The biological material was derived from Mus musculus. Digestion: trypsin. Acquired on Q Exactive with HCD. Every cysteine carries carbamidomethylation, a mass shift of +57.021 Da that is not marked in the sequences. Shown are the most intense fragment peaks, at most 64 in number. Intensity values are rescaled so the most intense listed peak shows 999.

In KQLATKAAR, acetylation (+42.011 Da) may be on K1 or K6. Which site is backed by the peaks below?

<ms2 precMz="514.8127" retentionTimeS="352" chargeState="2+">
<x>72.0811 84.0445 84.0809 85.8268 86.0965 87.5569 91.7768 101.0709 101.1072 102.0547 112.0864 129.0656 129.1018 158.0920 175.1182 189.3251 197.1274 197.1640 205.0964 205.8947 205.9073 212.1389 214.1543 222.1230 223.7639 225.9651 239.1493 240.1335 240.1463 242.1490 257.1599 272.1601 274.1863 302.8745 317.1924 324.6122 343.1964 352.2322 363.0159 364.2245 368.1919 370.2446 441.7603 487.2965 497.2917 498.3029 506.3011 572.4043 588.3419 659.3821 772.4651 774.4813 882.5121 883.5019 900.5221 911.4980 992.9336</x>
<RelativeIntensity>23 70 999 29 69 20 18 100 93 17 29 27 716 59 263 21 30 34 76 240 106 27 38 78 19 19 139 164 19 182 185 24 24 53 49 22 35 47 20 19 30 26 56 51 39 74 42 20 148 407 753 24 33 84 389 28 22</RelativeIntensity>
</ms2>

The site of modification is K6; the peptide is KQLATK[Acetyl]AAR. Compatible with y6 at 659.3821, y7 at 772.4651 and y8 at 900.5221: K6. Not compatible: K1.

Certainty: 99%
Fragment annotation: Q-NH3 immonium at 84.0445, K-NH3 immonium at 84.0809, L/I immonium at 86.0965, Q immonium at 101.0709, a1 at 101.1072, R-NH3 immonium at 112.0864, y1-NH3 at 158.0920, y1 at 175.1182, b4-H2O++ at 212.1389, internal-QL-CO at 214.1543, b2-H2O at 239.1493, b2-NH3 at 240.1335, internal-QL at 242.1490, b2 at 257.1599, internal-TK[Acetyl] at 272.1601, y3 at 317.1924, internal-ATK[Acetyl] at 343.1964, b3-H2O at 352.2322, b3 at 370.2446, y8-H2O++ at 441.7603, y4 at 487.2965, precursor-NH3++ at 506.3011, y5 at 588.3419, y6 at 659.3821, y7 at 772.4651, y8-H2O at 882.5121, y8-NH3 at 883.5019, y8 at 900.5221